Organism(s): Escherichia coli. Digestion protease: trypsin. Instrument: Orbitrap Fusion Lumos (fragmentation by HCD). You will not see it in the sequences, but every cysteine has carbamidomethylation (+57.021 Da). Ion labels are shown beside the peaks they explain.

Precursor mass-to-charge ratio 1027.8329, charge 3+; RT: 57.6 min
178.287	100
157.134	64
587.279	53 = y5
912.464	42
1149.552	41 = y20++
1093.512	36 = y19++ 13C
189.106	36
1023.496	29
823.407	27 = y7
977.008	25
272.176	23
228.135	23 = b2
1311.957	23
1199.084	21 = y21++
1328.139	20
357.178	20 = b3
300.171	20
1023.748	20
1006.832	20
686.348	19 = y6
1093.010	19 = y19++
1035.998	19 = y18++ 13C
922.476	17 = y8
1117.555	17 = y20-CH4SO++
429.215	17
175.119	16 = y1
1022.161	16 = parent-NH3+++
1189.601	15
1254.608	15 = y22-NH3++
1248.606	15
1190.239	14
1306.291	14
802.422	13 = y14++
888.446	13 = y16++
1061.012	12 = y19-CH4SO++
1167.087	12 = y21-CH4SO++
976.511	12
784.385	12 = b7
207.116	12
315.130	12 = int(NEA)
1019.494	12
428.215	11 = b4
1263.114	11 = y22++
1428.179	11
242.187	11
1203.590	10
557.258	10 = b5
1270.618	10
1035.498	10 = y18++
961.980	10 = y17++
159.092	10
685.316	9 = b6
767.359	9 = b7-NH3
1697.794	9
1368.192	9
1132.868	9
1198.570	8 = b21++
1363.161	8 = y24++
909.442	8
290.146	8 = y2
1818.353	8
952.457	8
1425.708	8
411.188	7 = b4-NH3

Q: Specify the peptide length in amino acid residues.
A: 27 amino acid residues.

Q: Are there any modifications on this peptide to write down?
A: Affirmative: oxidation on M10.

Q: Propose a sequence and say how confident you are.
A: {"LNEAEQVLDM[+15.9949]FGDHFGLNIVHVPAEDR": 0.99}

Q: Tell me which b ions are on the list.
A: b2, b3, b4, b5, b6, b7 and b21.

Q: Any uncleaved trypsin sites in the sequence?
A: Zero.

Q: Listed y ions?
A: y1, y2, y5, y6, y7, y8, y14, y16, y17, y18, y19, y20, y21, y22 and y24.

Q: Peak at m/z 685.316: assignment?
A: mz=685.316; ion=b6; description=the first 6 residues (LNEAEQ), charge 1+